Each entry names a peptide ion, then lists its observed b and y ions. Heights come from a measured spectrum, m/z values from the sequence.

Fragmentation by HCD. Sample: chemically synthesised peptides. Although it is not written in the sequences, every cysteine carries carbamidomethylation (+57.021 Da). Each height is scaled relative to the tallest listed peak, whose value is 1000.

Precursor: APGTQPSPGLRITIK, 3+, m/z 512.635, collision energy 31
147.113 ... 226 y1
169.097 ... 151 b2
226.119 ... 76 b3
260.197 ... 38 y2
327.166 ... 76 b4
449.298 ... 302 y8^2+
455.225 ... 151 b5
492.814 ... 76 y9^2+
541.340 ... 1000 y10^2+
588.330 ... 38 b12^2+
605.369 ... 76 y11^2+
638.854 ... 132 b13^2+
655.893 ... 151 y12^2+
684.404 ... 774 y13^2+
695.396 ... 57 b14^2+
732.930 ... 170 y14^2+
800.535 ... 38 y7
897.588 ... 283 y8
984.620 ... 57 y9
1081.673 ... 321 y10

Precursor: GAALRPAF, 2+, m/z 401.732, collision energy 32
129.066 ... 420 b2
166.086 ... 220 y1
200.103 ... 150 b3
237.123 ... 50 y2
334.176 ... 250 y3
469.288 ... 80 b5
490.277 ... 380 y4
603.361 ... 640 y5
637.378 ... 50 b7
674.398 ... 1000 y6

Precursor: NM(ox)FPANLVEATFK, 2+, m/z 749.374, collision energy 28
147.113 ... 40 y1
262.086 ... 840 b2
294.181 ... 30 y2
395.229 ... 40 y3
409.154 ... 300 b3
466.266 ... 30 y4
545.301 ... 120 y10^2+
595.309 ... 90 y5
618.835 ... 140 y11^2+
692.352 ... 40 y12^2+
694.377 ... 80 y6
807.461 ... 60 y7
921.504 ... 80 y8
992.541 ... 60 y9
1089.594 ... 1000 y10
1236.662 ... 390 y11

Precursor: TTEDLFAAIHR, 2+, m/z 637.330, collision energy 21
175.119 ... 200 y1
203.103 ... 400 b2
312.178 ... 460 y2
332.145 ... 80 b3
414.248 ... 40 y7^2+
425.262 ... 330 y3
447.172 ... 370 b4
471.761 ... 90 y8^2+
496.299 ... 450 y4
536.283 ... 730 y9^2+
560.256 ... 310 b5
567.336 ... 770 y5
586.807 ... 260 y10^2+
707.325 ... 130 b6
714.405 ... 1000 y6
778.362 ... 90 b7
827.489 ... 230 y7
849.399 ... 100 b8
942.516 ... 260 y8
962.483 ... 70 b9
1071.558 ... 350 y9
1099.542 ... 120 b10

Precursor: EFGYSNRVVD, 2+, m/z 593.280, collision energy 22
134.045 ... 150 y1
233.113 ... 500 y2
277.118 ... 290 b2
332.182 ... 40 y3
334.140 ... 90 b3
426.714 ... 60 y7^2+
427.693 ... 20 b7^2+
455.225 ... 100 y8^2+
477.227 ... 280 b8^2+
488.283 ... 70 y4
497.203 ... 80 b4
526.762 ... 530 b9^2+
528.759 ... 120 y9^2+
602.326 ... 240 y5
689.358 ... 1000 y6
852.421 ... 180 y7
854.379 ... 60 b7
909.442 ... 930 y8
953.448 ... 340 b8
1052.516 ... 20 b9

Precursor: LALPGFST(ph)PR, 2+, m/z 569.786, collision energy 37
175.119 ... 110 y1
185.128 ... 610 b2
272.172 ... 1000 y2
298.213 ... 50 b3
421.184 ... 280 y7^2+
540.218 ... 40 y4
687.286 ... 70 y5
744.308 ... 160 y6
841.360 ... 210 y7

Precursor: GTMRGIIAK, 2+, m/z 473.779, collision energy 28
147.113 ... 660 y1
159.076 ... 30 b2
218.150 ... 650 y2
308.665 ... 40 b6^2+
331.234 ... 110 y3
365.207 ... 30 b7^2+
394.744 ... 30 y7^2+
400.726 ... 10 b8^2+
445.268 ... 40 y8^2+
446.218 ... 60 b4
501.340 ... 40 y5
503.239 ... 20 b5
616.324 ... 550 b6
657.441 ... 20 y6
729.408 ... 1000 b7
788.481 ... 40 y7
800.445 ... 970 b8

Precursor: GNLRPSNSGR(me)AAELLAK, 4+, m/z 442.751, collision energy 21
147.113 ... 20 y1
172.072 ... 110 b2
218.150 ... 20 y2
221.132 ... 10 b4^2+
331.234 ... 30 y3
343.873 ... 10 y10^3+
381.888 ... 20 y11^3+
441.257 ... 30 b4
443.249 ... 420 y13^3+
444.318 ... 10 y4
471.790 ... 110 y9^2+
495.283 ... 410 y14^3+
515.306 ... 290 y10^2+
532.978 ... 1000 y15^3+
570.992 ... 20 y16^3+
572.328 ... 130 y11^2+
615.844 ... 50 y12^2+
664.370 ... 90 y13^2+